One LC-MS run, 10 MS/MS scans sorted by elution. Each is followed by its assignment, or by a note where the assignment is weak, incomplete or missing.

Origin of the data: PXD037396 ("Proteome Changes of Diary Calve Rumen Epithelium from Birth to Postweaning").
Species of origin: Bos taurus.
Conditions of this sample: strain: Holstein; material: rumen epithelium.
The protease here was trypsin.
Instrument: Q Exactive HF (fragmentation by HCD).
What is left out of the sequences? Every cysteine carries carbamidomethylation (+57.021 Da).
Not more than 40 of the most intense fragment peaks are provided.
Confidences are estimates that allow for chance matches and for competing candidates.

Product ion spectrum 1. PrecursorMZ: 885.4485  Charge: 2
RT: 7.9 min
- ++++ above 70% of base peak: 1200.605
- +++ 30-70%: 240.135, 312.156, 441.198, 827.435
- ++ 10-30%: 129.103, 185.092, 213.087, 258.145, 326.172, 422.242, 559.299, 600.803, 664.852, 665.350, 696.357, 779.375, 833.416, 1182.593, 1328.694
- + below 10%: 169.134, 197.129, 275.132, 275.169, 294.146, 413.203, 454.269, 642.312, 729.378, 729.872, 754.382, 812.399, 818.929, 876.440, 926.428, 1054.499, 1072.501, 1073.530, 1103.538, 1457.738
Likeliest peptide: DPVEKPGNVHHHFQK with an M+1 precursor
Chance of being right: 99%
Monoisotopic mass: 1767.8805 Da; Share of listed intensity explained: 81%; Backbone bonds with an ion: 11 of 14; Residues the ladder does not order: G7-V9, Q14-K15
Assigned peaks: {"129.10": "y(1)-H2O", "169.13": "internal PV-CO", "185.09": "a(2)", "197.13": "internal PV", "213.09": "b(2)", "258.15": "y(2)-NH3", "275.17": "y(2)", "294.15": "b(3)-H2O", "312.16": "b(3)", "326.17": "internal PVE", "413.20": "a(4)", "422.24": "y(3)", "441.20": "b(4)", "454.27": "internal PVEK", "559.30": "y(4)", "600.80": "y(10)++", "642.31": "internal PGNVHH", "664.85": "y(11)++", "665.35": "y(11)++ iso1", "696.36": "y(5)", "729.38": "y(12)++", "818.93": "y(14)-NH3++", "827.44": "y(14)++", "833.42": "y(6)", "876.44": "prec-NH3++", "1073.53": "b(10)", "1103.54": "y(9)", "1200.61": "y(10)", "1328.69": "y(11)", "1457.74": "y(12)"}

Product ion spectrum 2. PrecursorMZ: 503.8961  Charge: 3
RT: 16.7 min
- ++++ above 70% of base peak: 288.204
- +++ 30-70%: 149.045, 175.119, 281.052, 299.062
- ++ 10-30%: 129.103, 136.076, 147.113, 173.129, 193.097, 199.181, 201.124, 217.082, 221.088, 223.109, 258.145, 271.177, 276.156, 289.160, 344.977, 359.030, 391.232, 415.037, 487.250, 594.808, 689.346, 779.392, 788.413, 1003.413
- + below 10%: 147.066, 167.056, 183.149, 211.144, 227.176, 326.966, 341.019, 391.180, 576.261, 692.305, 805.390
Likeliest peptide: AASYIGEDDMHTAK with an M+1 precursor
Chance of being right: 55%
Assigned peaks: {"129.10": "y(1)-H2O", "136.08": "immonium Y", "147.11": "y(1)", "201.12": "y(2)-NH3", "1003.41": "y(9)"}

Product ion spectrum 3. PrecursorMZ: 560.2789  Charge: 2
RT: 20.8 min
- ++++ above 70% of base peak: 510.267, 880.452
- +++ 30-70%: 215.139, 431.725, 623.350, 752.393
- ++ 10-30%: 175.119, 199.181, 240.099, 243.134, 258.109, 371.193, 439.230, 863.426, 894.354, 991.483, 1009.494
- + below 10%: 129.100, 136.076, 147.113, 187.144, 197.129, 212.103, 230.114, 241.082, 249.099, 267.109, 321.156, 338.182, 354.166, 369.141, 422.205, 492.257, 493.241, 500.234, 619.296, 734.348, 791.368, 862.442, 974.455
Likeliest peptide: QEELD[Dehydrated]RGYK
Chance of being right: 50%
Other candidates: QEE[Dehydrated]LDRGYK - 30%
These differ only in where the modification sits.
Assigned peaks, assuming the first: {"136.08": "immonium Y", "147.11": "y(1)", "230.11": "a(2)", "240.10": "b(2)-H2O", "241.08": "b(2)-NH3", "258.11": "b(2)", "369.14": "b(3)-H2O", "431.73": "y(7)++", "500.23": "b(4)", "862.44": "y(7)", "974.46": "y(8)-NH3", "991.48": "y(8)"}

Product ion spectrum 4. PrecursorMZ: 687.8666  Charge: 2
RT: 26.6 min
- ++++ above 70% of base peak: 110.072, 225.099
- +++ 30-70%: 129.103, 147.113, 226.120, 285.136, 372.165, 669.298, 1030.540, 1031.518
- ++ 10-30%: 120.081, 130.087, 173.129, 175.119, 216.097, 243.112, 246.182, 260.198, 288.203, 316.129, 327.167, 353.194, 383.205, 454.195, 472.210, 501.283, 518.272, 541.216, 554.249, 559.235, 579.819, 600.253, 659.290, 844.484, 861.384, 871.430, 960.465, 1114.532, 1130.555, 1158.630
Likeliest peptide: TNKGEELDNLIK with an M+1 precursor
Chance of being right: 99%
Monoisotopic mass: 1372.7198 Da; Share of listed intensity explained: 32%; Backbone bonds with an ion: 6 of 11; Residues the ladder does not order: T1-N2, G4-E5, L7-L10
Assigned peaks: {"129.10": "y(1)-H2O", "130.09": "y(1)-NH3", "147.11": "y(1)", "216.10": "b(2)", "260.20": "y(2)", "327.17": "b(3)-NH3", "383.21": "b(4)-H2O", "579.82": "y(10)++", "659.29": "b(6)", "844.48": "y(7)", "1030.54": "y(9)", "1114.53": "b(10)", "1158.63": "y(10)"}

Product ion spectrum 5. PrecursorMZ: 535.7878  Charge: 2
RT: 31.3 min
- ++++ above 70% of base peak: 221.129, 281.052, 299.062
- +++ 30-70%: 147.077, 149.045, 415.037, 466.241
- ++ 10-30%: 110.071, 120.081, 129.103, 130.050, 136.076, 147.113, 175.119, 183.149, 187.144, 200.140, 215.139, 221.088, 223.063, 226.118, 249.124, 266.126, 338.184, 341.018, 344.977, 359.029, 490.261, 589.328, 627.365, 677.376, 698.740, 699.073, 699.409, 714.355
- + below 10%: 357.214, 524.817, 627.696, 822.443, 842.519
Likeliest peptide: TFSIHQPLQ
Chance of being right: 25%
Assigned peaks: {"110.07": "immonium H", "120.08": "immonium F", "130.05": "y(1)-NH3", "147.08": "y(1)", "221.13": "a(2)", "249.12": "b(2)", "338.18": "internal SIH", "357.21": "y(3)", "466.24": "internal SIHQ", "714.36": "b(6)", "822.44": "y(7)"}

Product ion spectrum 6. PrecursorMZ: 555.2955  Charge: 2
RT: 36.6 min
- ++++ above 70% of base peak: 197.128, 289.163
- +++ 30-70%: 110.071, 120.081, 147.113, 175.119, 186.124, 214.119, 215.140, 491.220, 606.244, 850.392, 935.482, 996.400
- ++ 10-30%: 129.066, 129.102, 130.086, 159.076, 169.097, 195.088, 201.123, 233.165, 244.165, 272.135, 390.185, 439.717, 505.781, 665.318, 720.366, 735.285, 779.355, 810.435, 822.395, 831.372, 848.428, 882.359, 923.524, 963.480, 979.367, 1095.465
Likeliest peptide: DALNIETAIK plus a sodium ion in place of a proton (+21.982 Da), site not determined
Chance of being right: 90%
Assigned peaks: {"129.10": "y(1)-H2O", "130.09": "y(1)-NH3", "147.11": "y(1)", "159.08": "a(2)", "779.36": "b(7)", "810.44": "y(7)", "822.40": "a(8)", "850.39": "b(8)", "923.52": "y(8)", "935.48": "a(9)", "963.48": "b(9)"}

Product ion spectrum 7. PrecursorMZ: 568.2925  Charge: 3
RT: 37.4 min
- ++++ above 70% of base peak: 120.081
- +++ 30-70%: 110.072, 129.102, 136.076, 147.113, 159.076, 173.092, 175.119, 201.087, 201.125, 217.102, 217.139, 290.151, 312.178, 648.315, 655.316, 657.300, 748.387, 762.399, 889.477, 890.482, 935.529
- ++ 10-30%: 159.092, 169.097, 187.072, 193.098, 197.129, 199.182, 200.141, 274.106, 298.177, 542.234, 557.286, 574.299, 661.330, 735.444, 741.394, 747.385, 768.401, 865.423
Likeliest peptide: VHNLMQLGFSAQEAR with an M+2 precursor
Chance of being right: 65%
Assigned peaks: {"110.07": "immonium H", "120.08": "immonium F", "175.12": "y(1)", "574.30": "y(5)", "655.32": "b(12)-NH3++", "661.33": "y(6)", "865.42": "y(8)"}

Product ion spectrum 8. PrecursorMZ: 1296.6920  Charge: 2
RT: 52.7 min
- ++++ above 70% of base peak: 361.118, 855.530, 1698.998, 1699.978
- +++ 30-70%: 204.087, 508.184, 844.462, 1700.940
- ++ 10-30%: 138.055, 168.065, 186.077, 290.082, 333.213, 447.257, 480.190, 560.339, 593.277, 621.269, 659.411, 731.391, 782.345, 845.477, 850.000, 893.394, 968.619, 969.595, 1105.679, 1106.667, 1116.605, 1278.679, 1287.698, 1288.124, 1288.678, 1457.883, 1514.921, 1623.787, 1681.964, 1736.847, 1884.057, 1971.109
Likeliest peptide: CEAFLSGQPSGPAALHLPVVLNSVK with an M+1 precursor
Chance of being right: 99%
Monoisotopic mass: 2590.3577 Da; Share of listed intensity explained: 64%; Backbone bonds with an ion: 15 of 24; Residues the ladder does not order: C1-E2, G7-Q8, P9-S10, P12-L15, P18-V19, S23-K25
Assigned peaks: {"290.08": "b(2)", "333.21": "y(3)", "361.12": "b(3)", "447.26": "y(4)", "480.19": "a(4)", "508.18": "b(4)", "560.34": "y(5)", "593.28": "a(5)", "621.27": "b(5)", "659.41": "y(6)", "850.00": "y(17)++", "855.53": "y(8)", "893.39": "b(8)", "968.62": "y(9)", "1105.68": "y(10)", "1287.70": "prec-NH3++", "1457.88": "y(14)", "1514.92": "y(15)", "1623.79": "b(16)", "1681.96": "y(17)-NH3", "1699.00": "y(17)", "1736.85": "b(17)", "1884.06": "y(19)", "1971.11": "y(20)"}

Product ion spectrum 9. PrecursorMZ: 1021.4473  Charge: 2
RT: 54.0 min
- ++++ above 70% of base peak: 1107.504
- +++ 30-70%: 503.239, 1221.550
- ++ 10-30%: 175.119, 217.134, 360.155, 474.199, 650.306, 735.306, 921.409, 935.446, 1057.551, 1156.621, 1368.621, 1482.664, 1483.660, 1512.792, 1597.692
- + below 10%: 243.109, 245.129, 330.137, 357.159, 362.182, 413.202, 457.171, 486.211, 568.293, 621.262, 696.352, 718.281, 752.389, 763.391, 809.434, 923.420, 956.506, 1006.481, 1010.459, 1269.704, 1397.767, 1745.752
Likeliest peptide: EAPFN[Deamidated]NFNPSCLFPACR
Chance of being right: 70%
Other candidates: EAPFNN[Deamidated]FNPSCLFPACR - 25%
These differ only in where the modification sits.
Assigned peaks, assuming the first: {"175.12": "y(1)", "217.13": "internal PF-CO", "245.13": "internal PF", "360.16": "internal PFN[Deamidated]", "474.20": "internal PFN[Deamidated]N", "486.21": "y(4)-NH3", "503.24": "y(4)", "650.31": "y(5)", "735.31": "internal PFN[Deamidated]NFN", "763.39": "y(6)", "921.41": "y(15)++", "923.42": "y(7)", "1010.46": "y(8)", "1107.50": "y(9)", "1221.55": "y(10)", "1368.62": "y(11)", "1482.66": "y(12)", "1483.66": "y(12) iso1", "1597.69": "y(13)"}

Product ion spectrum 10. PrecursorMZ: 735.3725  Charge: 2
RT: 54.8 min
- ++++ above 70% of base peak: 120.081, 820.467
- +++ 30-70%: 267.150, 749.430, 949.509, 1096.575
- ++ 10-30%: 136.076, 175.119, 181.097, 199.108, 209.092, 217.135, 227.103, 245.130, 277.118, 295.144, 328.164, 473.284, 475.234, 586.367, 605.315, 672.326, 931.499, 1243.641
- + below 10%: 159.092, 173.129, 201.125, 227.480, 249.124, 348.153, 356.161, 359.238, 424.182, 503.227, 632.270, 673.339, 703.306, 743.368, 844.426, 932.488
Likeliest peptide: EPFFEAYINALR
Chance of being right: 99%
Monoisotopic mass: 1468.7351 Da; Error: -3.1 ppm; Share of listed intensity explained: 83%; Backbone bonds with an ion: 9 of 11; Residues the ladder does not order: E1-P2, A10-L11
Assigned peaks: {"120.08": "immonium F", "136.08": "immonium Y", "175.12": "y(1)", "199.11": "a(2)", "209.09": "b(2)-H2O", "217.14": "internal PF-CO", "227.10": "b(2)", "245.13": "internal PF", "249.12": "internal FE-CO", "267.15": "internal FF-CO", "277.12": "internal FE", "295.14": "internal FF", "348.15": "internal FEA", "356.16": "b(3)-H2O", "359.24": "y(3)", "473.28": "y(4)", "503.23": "b(4)-H2O", "586.37": "y(5)", "632.27": "b(5)-H2O", "703.31": "b(6)-H2O", "749.43": "y(6)", "820.47": "y(7)", "931.50": "y(8)-H2O", "932.49": "y(8)-NH3", "949.51": "y(8)", "1096.58": "y(9)", "1243.64": "y(10)"}